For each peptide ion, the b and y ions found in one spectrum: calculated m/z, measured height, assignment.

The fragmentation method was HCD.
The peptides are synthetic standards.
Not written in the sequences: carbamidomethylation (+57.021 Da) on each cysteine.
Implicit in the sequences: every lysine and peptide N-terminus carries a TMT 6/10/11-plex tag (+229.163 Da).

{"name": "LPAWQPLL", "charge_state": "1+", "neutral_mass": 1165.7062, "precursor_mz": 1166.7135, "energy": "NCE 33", "peak_list": [[245.186,7,"y2"],[342.239,17,"y3"],[343.254,100,"b1"],[440.307,9,"b2"],[470.297,3,"y4"],[511.344,40,"b3"],[697.423,35,"b4"],[824.466,5,"y7"],[825.482,54,"b5"],[1035.619,1,"b7"]]}

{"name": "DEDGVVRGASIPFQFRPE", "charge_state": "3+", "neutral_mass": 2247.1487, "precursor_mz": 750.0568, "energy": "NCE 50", "peak_list": [[148.060,8,"y1"],[245.113,93,"y2"],[345.197,84,"b1"],[401.214,9,"y3"],[474.240,31,"b2"],[500.767,8,"b7 2+"],[517.277,13,"y8 2+"],[529.277,4,"b8 2+"],[548.283,9,"y4"],[564.796,7,"b9 2+"],[589.267,100,"b3"],[608.312,38,"b10 2+"],[646.288,98,"b4"],[664.854,7,"b11 2+"],[676.341,12,"y5"],[745.357,55,"b5"],[823.410,7,"y6"],[830.452,1,"y15 2+"],[844.425,14,"b6"],[920.462,19,"y7"],[1033.547,1,"y8"],[1120.579,4,"y9"],[1128.585,1,"b9"],[1215.617,1,"b10"],[1248.637,4,"y11"]]}

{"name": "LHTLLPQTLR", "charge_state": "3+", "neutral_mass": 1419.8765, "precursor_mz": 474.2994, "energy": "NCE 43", "peak_list": [[175.119,43,"y1"],[240.660,92,"b2 2+"],[288.203,9,"y2"],[291.184,69,"b3 2+"],[307.685,17,"y5 2+"],[343.254,84,"b1"],[347.726,4,"b4 2+"],[389.251,24,"y3"],[480.313,83,"b2"],[517.309,29,"y4"],[581.361,39,"b3"],[614.362,100,"y5"],[694.445,8,"b4"],[727.446,13,"y6"],[807.529,1,"b5"],[840.530,4,"y7"]]}

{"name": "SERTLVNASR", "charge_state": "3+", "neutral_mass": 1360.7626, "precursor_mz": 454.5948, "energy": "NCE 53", "peak_list": [[175.119,100,"y1"],[262.151,12,"y2"],[301.677,23,"b3 2+"],[317.202,37,"b1"],[330.195,4,"y6 2+"],[333.188,11,"y3"],[352.200,15,"b4 2+"],[408.742,12,"b5 2+"],[446.245,39,"b2"],[447.231,35,"y4"],[458.277,4,"b6 2+"],[458.770,5,"y8 2+"],[515.298,8,"b7 2+"],[546.299,23,"y5"],[659.383,14,"y6"],[760.431,12,"y7"]]}

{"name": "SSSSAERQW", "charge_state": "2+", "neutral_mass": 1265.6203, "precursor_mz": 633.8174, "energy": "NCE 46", "peak_list": [[205.097,15,"y1"],[317.202,31,"b1"],[333.156,8,"y2"],[404.234,15,"b2"],[467.743,21,"b7 2+"],[489.257,25,"y3"],[491.266,40,"b3"],[578.298,100,"b4"],[618.299,7,"y4"],[649.335,77,"b5"],[689.337,10,"y5"],[776.369,14,"y6"],[778.378,60,"b6"],[863.401,15,"y7"],[950.433,17,"y8"]]}

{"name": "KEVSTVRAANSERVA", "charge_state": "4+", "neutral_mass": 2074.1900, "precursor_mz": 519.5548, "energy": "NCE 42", "peak_list": [[189.123,9,"y2"],[294.218,16,"b1 2+"],[345.224,25,"y3"],[358.739,47,"b2 2+"],[408.273,23,"b3 2+"],[420.268,20,"b7 3+"],[451.789,46,"b4 2+"],[467.626,7,"b9 3+"],[474.267,12,"y4"],[502.313,100,"b5 2+"],[505.640,23,"b10 3+"],[534.651,24,"b11 3+"],[536.797,7,"y10 2+"],[551.847,25,"b6 2+"],[561.299,27,"y5"],[577.665,48,"b12 3+"],[630.836,17,"y12 2+"],[675.342,35,"y6"],[680.371,22,"y13 2+"],[744.892,13,"y14 2+"],[746.379,32,"y7"],[757.956,4,"b10 2+"],[817.416,36,"y8"],[865.994,8,"b12 2+"]]}

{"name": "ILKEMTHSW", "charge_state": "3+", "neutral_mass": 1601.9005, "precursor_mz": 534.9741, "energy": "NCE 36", "peak_list": [[205.097,31,"y1"],[292.129,28,"y2"],[343.254,11,"b1"],[407.302,11,"b3 2+"],[429.188,5,"y3"],[456.338,6,"b2"],[471.823,55,"b4 2+"],[537.343,67,"b5 2+"],[587.867,100,"b6 2+"],[656.397,11,"b7 2+"],[699.913,3,"b8 2+"],[942.639,4,"b4"],[1073.679,4,"b5"],[1174.727,4,"b6"]]}

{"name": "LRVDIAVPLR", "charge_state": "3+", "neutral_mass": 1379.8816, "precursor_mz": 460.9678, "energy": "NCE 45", "peak_list": [[175.119,66,"y1"],[193.132,2,"y3 2+"],[250.181,22,"b2 2+"],[288.203,5,"y2"],[299.716,2,"b3 2+"],[343.254,12,"b1"],[357.229,100,"b4 2+"],[385.256,27,"y3"],[413.771,17,"b5 2+"],[449.290,29,"b6 2+"],[484.324,8,"y4"],[498.824,3,"b7 2+"],[555.361,15,"y5"],[668.445,14,"y6"],[713.451,14,"b4"],[783.472,5,"y7"],[826.535,7,"b5"],[882.541,3,"y8"],[897.572,11,"b6"],[996.640,1,"b7"]]}

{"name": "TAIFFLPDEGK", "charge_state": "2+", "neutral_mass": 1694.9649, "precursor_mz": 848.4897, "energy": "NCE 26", "peak_list": [[331.218,19,"b1"],[376.276,5,"y1"],[402.255,26,"b2"],[433.297,21,"y2"],[515.339,52,"b3"],[562.340,43,"y3"],[662.407,32,"b4"],[677.367,3,"y4"],[774.419,100,"y5"],[809.476,36,"b5"],[887.504,26,"y6"],[922.560,68,"b6"],[1034.572,19,"y7"],[1134.640,15,"b8"],[1181.640,28,"y8"],[1263.682,6,"b9"],[1294.724,9,"y9"],[1365.762,8,"y10"]]}

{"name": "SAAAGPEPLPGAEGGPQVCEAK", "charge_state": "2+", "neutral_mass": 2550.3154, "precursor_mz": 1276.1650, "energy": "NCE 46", "peak_list": [[317.202,49,"b1"],[376.276,25,"y1"],[388.239,83,"b2"],[447.313,24,"y2"],[459.276,100,"b3"],[530.314,58,"b4"],[576.355,7,"y3"],[587.335,52,"b5"],[684.388,3,"b6"],[736.386,15,"y4"],[813.430,19,"b7"],[835.455,6,"y5"],[910.483,5,"b8"],[1023.567,2,"b9"],[1060.566,3,"y7"],[1117.587,1,"y8"],[1174.609,2,"y9"]]}

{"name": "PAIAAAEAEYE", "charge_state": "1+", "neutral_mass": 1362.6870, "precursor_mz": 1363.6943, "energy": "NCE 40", "peak_list": [[327.223,5,"b1"],[398.260,100,"b2"],[511.344,53,"b3"],[582.381,47,"b4"],[653.418,25,"b5"],[724.456,11,"b6"],[853.498,7,"b7"],[924.535,1,"b8"]]}

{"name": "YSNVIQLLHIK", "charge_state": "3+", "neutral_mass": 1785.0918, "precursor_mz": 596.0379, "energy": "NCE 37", "peak_list": [[313.713,46,"y3 2+"],[370.255,8,"y4 2+"],[376.276,75,"y1"],[393.234,4,"b1"],[426.797,4,"y5 2+"],[480.266,3,"b2"],[489.360,85,"y2"],[490.826,2,"y6 2+"],[547.368,2,"y7 2+"],[594.308,42,"b3"],[626.419,83,"y3"],[649.377,6,"b9 2+"],[693.377,100,"b4"],[697.440,1,"y10 2+"],[705.919,2,"b10 2+"],[739.503,29,"y4"],[806.461,51,"b5"],[852.587,13,"y5"],[934.520,54,"b6"],[980.645,7,"y6"],[1047.604,28,"b7"],[1093.729,2,"y7"],[1160.688,16,"b8"]]}